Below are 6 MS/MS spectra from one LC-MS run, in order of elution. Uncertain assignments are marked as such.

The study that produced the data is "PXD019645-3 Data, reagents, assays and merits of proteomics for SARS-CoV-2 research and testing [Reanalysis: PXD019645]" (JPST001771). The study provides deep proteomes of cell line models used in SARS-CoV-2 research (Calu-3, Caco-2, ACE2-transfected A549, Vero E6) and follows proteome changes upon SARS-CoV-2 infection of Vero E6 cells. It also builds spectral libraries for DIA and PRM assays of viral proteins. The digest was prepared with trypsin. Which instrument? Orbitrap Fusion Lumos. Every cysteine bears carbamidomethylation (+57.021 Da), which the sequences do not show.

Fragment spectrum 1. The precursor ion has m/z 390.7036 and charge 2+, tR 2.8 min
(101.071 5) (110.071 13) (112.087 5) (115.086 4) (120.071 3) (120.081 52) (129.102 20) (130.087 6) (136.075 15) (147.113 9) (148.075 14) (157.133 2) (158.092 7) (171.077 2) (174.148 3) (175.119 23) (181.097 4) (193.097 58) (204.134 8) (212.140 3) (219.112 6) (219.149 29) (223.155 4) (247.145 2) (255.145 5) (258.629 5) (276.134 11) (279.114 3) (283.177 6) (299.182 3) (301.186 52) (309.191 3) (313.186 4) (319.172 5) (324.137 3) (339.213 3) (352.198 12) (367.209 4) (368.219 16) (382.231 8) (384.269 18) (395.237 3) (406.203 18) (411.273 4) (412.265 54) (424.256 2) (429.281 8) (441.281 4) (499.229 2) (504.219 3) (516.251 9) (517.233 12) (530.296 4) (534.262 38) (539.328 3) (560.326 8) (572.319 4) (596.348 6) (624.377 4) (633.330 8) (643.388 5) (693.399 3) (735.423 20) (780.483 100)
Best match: not identified

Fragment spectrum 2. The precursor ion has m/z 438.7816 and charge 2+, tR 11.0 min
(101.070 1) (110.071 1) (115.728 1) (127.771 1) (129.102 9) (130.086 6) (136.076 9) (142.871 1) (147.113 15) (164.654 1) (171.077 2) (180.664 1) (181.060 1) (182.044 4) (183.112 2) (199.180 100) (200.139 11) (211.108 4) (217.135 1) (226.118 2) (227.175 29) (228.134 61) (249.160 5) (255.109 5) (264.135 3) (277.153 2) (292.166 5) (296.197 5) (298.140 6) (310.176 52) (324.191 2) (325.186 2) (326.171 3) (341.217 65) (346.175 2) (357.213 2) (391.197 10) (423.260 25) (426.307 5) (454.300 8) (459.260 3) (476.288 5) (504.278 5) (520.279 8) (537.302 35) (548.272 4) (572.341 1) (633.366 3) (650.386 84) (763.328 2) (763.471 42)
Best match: LLINLYK (confidence 95%)
What each peak is: a2 at 199.180, y5 at 650.386, int(LIN) at 341.217, int(IN) at 228.134, y2 at 310.176, y6 at 763.471, y4 at 537.302, b2 at 227.175, y3 at 423.260, y1 at 147.113, int(IN-CO) at 200.139, int(NLY) at 391.197, Imm-Y at 136.076, y1-H2O at 129.102, y4-NH3 at 520.279, b4 at 454.300, y1-NH3 at 130.086, y2-H2O at 292.166, int(LY-CO) at 249.160, a4 at 426.307, int(INLY) at 504.278, y5-NH3 at 633.366, int(LY) at 277.153

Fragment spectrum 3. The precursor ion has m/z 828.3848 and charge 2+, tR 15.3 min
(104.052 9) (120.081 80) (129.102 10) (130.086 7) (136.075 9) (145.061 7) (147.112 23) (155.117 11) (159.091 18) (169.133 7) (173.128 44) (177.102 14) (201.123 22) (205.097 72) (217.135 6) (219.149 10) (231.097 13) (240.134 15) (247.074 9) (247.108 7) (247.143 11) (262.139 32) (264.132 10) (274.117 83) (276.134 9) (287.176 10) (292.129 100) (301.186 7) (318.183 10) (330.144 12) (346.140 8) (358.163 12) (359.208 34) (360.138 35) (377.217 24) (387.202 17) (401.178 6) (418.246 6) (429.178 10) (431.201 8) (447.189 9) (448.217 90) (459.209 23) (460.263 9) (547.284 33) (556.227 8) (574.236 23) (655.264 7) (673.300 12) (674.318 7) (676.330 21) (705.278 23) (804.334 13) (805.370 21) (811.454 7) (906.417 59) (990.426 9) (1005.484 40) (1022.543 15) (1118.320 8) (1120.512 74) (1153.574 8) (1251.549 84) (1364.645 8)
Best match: unidentified

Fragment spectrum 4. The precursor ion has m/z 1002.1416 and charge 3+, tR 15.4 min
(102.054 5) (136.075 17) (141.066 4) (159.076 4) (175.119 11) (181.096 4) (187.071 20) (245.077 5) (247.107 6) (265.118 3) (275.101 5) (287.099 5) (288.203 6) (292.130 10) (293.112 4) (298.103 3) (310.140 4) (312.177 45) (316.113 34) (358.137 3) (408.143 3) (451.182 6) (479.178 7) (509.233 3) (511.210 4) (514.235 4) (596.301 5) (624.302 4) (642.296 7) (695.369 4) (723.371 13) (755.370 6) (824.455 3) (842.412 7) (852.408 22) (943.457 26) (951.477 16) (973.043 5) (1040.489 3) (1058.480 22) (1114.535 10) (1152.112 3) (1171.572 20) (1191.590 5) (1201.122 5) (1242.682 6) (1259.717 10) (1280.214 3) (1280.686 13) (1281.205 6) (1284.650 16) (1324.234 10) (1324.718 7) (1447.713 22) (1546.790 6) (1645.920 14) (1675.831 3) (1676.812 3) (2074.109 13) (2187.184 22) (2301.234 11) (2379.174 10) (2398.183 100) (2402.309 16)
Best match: ADEYQPPDGGSLVEVYLLDTSIQSDHR (confidence 99%)
What each peak is: y22 at 2398.183, y2 at 312.177, b3 at 316.113, y8 at 943.457, y9 at 1058.480, y12 at 1447.713, b2 at 187.071, y10 at 1171.572, Imm-Y at 136.075, y11 at 1284.650, y1 at 175.119, int(YQ) at 292.130, y7 at 842.412, b4 at 479.178, y5 at 642.296, y6 at 755.370, y13 at 1546.790, a4 at 451.182, int(DE) at 245.077, Imm-E at 102.054, int(EY-H2O) at 275.101, int(PPD) at 310.140, a2 at 159.076, y4 at 514.235, int(EY) at 293.112, int(PPDGGS) at 511.210, int(DEY) at 408.143, y14 at 1675.831, int(EY-CO) at 265.118, b3-H2O at 298.103

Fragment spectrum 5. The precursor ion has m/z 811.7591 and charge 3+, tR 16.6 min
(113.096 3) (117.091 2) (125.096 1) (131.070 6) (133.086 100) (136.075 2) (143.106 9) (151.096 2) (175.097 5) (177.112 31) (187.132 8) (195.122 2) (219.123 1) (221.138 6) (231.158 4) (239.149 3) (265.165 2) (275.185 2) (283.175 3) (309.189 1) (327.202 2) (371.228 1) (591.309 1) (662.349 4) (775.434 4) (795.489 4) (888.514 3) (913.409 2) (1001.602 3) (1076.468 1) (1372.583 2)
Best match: GFHLDVEDYLSGVLILASELSR (confidence 90%)
What each peak is: y7 at 775.434, y6 at 662.349, y8 at 888.514, y9 at 1001.602, Imm-Y at 136.075, b8 at 913.409, b9 at 1076.468, y5 at 591.309

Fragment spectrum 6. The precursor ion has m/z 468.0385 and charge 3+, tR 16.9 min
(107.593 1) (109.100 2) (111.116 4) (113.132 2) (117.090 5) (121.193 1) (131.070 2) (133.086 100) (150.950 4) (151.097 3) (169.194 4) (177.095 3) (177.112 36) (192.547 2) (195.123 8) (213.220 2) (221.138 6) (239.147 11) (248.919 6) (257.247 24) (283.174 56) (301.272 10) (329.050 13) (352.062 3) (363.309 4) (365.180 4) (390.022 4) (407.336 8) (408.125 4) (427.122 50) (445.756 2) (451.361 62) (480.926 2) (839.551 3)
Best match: not identified